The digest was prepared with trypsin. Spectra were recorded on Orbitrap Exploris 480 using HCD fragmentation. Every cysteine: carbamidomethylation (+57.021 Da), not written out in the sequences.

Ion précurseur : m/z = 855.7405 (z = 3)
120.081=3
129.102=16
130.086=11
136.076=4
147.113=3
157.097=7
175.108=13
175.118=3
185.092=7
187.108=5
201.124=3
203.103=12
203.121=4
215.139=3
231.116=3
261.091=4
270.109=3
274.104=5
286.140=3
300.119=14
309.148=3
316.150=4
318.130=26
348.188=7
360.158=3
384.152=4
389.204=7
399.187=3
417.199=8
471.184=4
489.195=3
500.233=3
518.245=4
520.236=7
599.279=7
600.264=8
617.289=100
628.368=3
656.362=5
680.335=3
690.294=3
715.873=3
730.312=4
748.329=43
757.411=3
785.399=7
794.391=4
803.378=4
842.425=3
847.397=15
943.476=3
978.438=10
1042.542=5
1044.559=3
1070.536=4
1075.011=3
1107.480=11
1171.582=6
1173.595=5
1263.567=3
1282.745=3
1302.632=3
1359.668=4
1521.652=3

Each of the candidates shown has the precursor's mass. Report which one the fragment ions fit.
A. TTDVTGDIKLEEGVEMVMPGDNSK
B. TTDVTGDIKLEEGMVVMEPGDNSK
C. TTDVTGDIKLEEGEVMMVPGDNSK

A
Matched b and y ions: 24 for A, 19 for B and 22 for C.

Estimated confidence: 99%
Explained peaks: 129.102 y1-H2O | 130.086 y1-NH3 | 147.113 y1 | 157.097 int. GV | 175.108 a2 | 185.092 b2-H2O | 201.124 int. VT | 203.103 b2 | 203.121 int. MV-CO | 231.116 int. MV | 261.091 int. EM | 270.109 int. PGD | 274.104 int. TGD | 286.140 int. GDI | 300.119 b3-H2O | 309.148 y6^2 | 316.150 int. TDV | 318.130 b3 | 348.188 y3 | 360.158 int. VEM | 384.152 int. PGDN | 389.204 a4 | 399.187 b4-H2O | 417.199 b4 | 471.184 int. PGDNS | 500.233 b5-H2O | 518.245 b5 | 520.236 y5 | 599.279 y6-H2O | 600.264 y6-NH3 | 617.289 y6 | 680.335 b13^2 | 690.294 b7 | 730.312 y7-H2O | 748.329 y7 | 794.391 b15^2 | 803.378 b8 | 847.397 y8 | 978.438 y9 | 1044.559 b10 | 1075.011 y20^2 | 1107.480 y10 | 1173.595 b11 | 1263.567 y12 | 1302.632 b12 | 1359.668 b13 | 1521.652 y14